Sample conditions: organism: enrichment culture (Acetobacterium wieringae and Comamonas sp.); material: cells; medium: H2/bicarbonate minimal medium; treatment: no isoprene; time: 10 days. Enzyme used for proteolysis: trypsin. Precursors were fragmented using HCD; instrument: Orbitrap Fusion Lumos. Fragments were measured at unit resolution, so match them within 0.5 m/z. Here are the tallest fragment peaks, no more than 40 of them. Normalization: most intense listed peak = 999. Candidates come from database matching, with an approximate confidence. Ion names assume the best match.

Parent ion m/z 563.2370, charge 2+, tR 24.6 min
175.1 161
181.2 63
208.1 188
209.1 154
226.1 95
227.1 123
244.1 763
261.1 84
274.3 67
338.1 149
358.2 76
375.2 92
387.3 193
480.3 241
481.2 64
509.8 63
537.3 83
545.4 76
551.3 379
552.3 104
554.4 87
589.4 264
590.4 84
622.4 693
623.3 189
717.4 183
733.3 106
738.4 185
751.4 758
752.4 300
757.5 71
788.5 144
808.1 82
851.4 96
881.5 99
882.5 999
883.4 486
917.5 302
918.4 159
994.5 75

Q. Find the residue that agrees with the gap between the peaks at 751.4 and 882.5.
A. Taking the difference yields 131.1, in agreement with methionine (M), residue mass 131.0.

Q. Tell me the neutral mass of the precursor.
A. 1124.459 Da. Working: subtract the proton mass 1.00728 from the m/z, then multiply by 2.

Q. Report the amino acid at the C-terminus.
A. That is arginine (R).

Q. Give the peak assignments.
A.
175.1	y1
480.3	y4
551.3	y5
622.4	y6
751.4	y7
882.5	y8
244.1	b2
375.2	b3
733.3	b7
226.1	b2-H2O
227.1	b2-NH3
358.2	b3-NH3
554.4	precursor-H2O(2+)
481.2	y4 M+1
552.3	y5 M+1
623.3	y6 M+1
752.4	y7 M+1
883.4	y8 M+1

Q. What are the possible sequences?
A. DQMEAASSMR (0.99)

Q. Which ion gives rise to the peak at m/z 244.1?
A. That peak, m/z 244.1, is b2: the first 2 residues (DQ), charge 1+.

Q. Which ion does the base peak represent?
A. That peak, m/z 882.5, is y8: the last 8 residues (MEAASSMR), charge 1+.